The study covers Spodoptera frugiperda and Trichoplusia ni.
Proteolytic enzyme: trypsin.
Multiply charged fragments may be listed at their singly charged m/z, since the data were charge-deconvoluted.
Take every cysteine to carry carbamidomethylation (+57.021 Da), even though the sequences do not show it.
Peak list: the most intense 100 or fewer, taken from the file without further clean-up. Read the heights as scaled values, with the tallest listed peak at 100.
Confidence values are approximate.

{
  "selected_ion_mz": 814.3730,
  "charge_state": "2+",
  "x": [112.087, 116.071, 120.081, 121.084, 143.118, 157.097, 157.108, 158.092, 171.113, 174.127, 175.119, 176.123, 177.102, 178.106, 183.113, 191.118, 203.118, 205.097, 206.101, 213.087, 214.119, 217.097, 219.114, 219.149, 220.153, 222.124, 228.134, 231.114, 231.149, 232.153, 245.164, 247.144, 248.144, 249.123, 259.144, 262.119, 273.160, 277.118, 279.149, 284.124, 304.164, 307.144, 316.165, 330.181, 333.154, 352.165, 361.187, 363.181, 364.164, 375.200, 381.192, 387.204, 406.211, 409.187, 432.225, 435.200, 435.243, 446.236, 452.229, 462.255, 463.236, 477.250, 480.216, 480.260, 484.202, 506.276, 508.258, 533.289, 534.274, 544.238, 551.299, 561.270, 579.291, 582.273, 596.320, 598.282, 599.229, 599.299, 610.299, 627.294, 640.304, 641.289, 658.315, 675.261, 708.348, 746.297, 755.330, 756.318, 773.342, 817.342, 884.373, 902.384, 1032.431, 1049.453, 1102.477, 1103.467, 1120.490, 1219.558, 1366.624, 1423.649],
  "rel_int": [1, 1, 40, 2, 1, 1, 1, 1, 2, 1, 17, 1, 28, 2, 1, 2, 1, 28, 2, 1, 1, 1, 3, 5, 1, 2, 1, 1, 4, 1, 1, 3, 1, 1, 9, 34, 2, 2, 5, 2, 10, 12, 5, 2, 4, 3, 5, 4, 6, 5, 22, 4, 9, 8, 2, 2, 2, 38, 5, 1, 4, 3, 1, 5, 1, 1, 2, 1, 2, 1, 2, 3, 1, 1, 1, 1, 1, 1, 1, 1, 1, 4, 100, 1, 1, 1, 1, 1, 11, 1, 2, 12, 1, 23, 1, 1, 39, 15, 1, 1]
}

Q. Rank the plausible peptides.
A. GFGFVAFEDPDAAER (prob. 0.99)

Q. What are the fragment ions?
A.
  175.119 y1
  304.164 y2
  375.200 y3
  446.236 y4
  658.315 y6
  773.342 y7
  902.384 y8
  1049.453 y9
  1120.490 y10
  1219.558 y11
  1366.624 y12
  1423.649 y13
  205.097 b2
  262.119 b3
  409.187 b4
  508.258 b5
  579.291 b6
  157.108 y1-H2O
  158.092 y1-NH3
  544.238 y5-NH3
  640.304 y6-H2O
  641.289 y6-NH3
  755.330 y7-H2O
  756.318 y7-NH3
  884.373 y8-H2O
  1032.431 y9-NH3
  1102.477 y10-H2O
  1103.467 y10-NH3
  708.348 b7-H2O
  177.102 a2
  381.192 a4
  480.260 a5
  551.299 a6
  143.118 int. VA-CO
  171.113 int. VA
  191.118 int. AF-CO
  213.087 int. DP
  219.114 int. AF
  219.149 int. FV-CO
  247.144 int. FV
  249.123 int. FE-CO
  277.118 int. FE
  284.124 int. PDA
  352.165 int. FGF
  484.202 int. PDAAE
  112.087 imm. R-NH3
  120.081 imm. F
  121.084 imm. F iso1
  176.123 y1 iso1
  178.106 a2 iso1
  206.101 b2 iso1
  220.153 int. FV-CO iso1